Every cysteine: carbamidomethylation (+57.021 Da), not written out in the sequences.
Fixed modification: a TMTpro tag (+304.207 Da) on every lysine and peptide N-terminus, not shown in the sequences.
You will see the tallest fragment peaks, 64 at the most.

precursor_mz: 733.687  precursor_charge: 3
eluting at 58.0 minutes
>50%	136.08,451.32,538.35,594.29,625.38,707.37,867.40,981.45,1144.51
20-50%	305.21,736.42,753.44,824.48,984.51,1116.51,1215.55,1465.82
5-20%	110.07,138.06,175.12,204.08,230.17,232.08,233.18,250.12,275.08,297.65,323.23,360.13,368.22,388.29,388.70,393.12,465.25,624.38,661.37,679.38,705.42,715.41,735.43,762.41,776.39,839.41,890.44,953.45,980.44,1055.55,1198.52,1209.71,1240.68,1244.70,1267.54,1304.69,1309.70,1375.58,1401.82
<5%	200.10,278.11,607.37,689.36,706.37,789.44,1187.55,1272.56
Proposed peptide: CELCNYACAQSSK
Assignment confidence: confident
Modified residues: only the fixed ones
Elemental formula: C78[13C]14H149N21[15N]4O30S3
Calculated monoisotopic mass: 2198.0415 Da
Explained intensity: 78%
Bonds covered: 12 of 12
Assignments:
Imm-Y: 136.08
int. AQ: 200.10
int. AC-28: 204.08
int. AC: 232.08
int. NY-28: 250.12
int. CN: 275.08
int. NY: 278.11
cleaved tag: 305.21
int. CAQ: 360.13
y4-18^2+: 368.22
y1: 451.32
b1: 465.25
y2: 538.35
b2: 594.29
y3-18: 607.37
y3: 625.38
a3: 679.38
b3-18: 689.36
b3: 707.37
y4-18: 735.43
y4-17: 736.42
y4: 753.44
y5: 824.48
a4: 839.41
b4: 867.40
a5: 953.45
b5: 981.45
y6: 984.51
y7: 1055.55
a6: 1116.51
b6: 1144.51
a7: 1187.55
b7-17: 1198.52
b7: 1215.55
b8: 1375.58

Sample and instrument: Taxonomy: Rattus norvegicus. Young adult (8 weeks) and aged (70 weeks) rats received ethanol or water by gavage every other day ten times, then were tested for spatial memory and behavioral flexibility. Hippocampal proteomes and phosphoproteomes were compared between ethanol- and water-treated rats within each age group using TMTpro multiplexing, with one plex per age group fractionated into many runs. Sample details: material: hippocampus; time: young adult (8 weeks old at start); tmt mix: ethanol gavage and water gavage rats; fraction: 1. The enzyme used for digestion was trypsin. Recorded on Q Exactive HF.